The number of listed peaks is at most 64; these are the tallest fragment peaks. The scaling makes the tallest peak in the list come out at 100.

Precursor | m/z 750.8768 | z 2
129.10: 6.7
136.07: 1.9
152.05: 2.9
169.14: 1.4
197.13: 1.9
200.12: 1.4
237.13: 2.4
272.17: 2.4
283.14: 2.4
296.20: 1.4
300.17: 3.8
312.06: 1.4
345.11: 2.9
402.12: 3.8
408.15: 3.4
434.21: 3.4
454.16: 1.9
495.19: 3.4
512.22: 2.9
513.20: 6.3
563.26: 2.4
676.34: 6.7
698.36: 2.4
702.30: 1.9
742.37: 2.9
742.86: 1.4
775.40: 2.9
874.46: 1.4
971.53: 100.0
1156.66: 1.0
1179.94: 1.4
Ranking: {"DDNGKPVVLEC(cam)VR": "very high"}
Mods: carbamidomethylation on C11
Calculated mass: 1499.7402 Da
Explained intensity: 72%
Bonds covered: 6 of 12
Assigned peaks: {"197.13": "internal PV", "402.12": "b4", "512.22": "b5-18", "513.20": "b5-17", "563.26": "y4", "676.34": "y5", "742.37": "precursor-17(2+)", "775.40": "y6", "971.53": "y8", "1156.66": "y10"}

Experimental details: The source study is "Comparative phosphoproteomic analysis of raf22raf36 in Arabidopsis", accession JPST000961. Sample origin: Arabidopsis thaliana. Digestion enzyme: trypsin. These spectra were measured on TripleTOF 5600.